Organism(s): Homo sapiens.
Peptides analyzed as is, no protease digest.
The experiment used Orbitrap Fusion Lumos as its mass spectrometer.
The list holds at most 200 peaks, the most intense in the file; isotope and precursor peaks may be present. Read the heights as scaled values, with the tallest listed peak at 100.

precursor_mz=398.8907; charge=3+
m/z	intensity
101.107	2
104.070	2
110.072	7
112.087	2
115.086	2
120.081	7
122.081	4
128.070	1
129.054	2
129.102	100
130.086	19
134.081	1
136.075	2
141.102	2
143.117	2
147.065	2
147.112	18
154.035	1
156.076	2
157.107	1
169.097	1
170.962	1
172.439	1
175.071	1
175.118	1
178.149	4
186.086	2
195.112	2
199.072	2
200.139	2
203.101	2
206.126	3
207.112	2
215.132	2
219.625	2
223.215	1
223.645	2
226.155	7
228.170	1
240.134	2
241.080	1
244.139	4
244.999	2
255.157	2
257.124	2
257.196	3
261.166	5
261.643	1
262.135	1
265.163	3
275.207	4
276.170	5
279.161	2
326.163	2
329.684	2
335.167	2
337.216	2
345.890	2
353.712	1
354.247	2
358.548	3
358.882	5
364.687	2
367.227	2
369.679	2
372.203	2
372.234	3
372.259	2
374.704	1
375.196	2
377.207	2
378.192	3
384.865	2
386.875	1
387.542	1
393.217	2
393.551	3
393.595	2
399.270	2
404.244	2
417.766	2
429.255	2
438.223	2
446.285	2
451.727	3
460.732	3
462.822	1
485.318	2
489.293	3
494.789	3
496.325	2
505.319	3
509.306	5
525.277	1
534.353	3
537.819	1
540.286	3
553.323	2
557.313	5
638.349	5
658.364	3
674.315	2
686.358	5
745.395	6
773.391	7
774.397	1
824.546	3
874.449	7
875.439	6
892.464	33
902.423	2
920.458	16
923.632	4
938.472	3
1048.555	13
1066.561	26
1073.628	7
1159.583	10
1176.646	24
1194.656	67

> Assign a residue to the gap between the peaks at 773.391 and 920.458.
The residue matching the gap of 147.067 is phenylalanine (F), residue mass 147.068.

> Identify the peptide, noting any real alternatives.
RSKGQESFKK
Certainty: confident, 99%
Could also be: none close

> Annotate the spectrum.
y1-H2O 129.102 | prec 1194.656 | a8 892.464 | y1-NH3 130.086 | y1 147.112 | b8 920.458 | b9 1048.555 | b7 773.391 | Imm-F 120.081 | a7 745.395 | y4 509.306 | b5 557.313 | y5 638.349 | b6 686.358 | y2 275.207 | b2 244.139 | b8++ 460.732 | b7-H2O++ 378.192 | a6 658.364 | b4-H2O++ 206.126 | y2-H2O 257.196 | prec-NH3+++ M+1 393.551 | b3 372.234 | b8-H2O++ 451.727 | b5-NH3 540.286 | Imm-K 101.107 | b4 429.255 | prec-NH3+++ 393.217 | Imm-R-NH3 112.087 | y4++ 255.157 | y6-NH3++ 375.196 | b4++ 215.132 | b6-NH3++ 335.167 | b5++ 279.161 | y6-H2O++ 374.704 | b7 M+1 774.397

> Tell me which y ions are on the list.
y1, y2, y4 and y5.

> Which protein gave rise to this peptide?
Nucleophosmin (NPM1, P06748), residues 221 to 230.

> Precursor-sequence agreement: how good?
The error is -1.2 ppm relative to the theoretical m/z of 398.8912.

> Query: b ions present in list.
b2, b3, b4, b5, b6, b7, b8 and b9.